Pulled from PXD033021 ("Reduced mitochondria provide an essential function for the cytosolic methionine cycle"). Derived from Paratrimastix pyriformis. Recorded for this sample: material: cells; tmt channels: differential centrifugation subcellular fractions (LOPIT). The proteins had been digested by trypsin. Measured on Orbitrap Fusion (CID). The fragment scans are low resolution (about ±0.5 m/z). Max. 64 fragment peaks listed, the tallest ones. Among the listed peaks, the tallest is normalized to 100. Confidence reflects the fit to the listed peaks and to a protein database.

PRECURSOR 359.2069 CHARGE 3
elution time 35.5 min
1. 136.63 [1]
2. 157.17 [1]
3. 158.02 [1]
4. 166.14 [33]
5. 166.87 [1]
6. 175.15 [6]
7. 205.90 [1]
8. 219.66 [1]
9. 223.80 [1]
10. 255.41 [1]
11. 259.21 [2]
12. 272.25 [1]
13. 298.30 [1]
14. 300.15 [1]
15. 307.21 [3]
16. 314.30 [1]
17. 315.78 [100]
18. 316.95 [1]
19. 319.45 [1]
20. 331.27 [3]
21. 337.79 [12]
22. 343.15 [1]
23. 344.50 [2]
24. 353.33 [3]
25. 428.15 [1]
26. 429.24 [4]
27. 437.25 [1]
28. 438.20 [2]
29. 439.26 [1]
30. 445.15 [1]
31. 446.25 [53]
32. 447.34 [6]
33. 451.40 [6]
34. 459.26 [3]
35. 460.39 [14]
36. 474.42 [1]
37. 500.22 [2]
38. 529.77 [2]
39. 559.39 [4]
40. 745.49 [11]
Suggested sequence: [TMT6plex]-TDEVARR
Probability correct: 0.80
Not ruled out: [TMT6plex]-ASELDRR, probability 0.10
Ion assignments (first sequence): {"166.14": "y2^2 or b1^2", "175.15": "y1", "315.78": "y5^2", "337.79": "b4^2", "353.33": "p-18^3", "429.24": "b2-17", "446.25": "b2", "447.34": "b2 iso1", "451.40": "b6^2", "745.49": "y6 or b5"}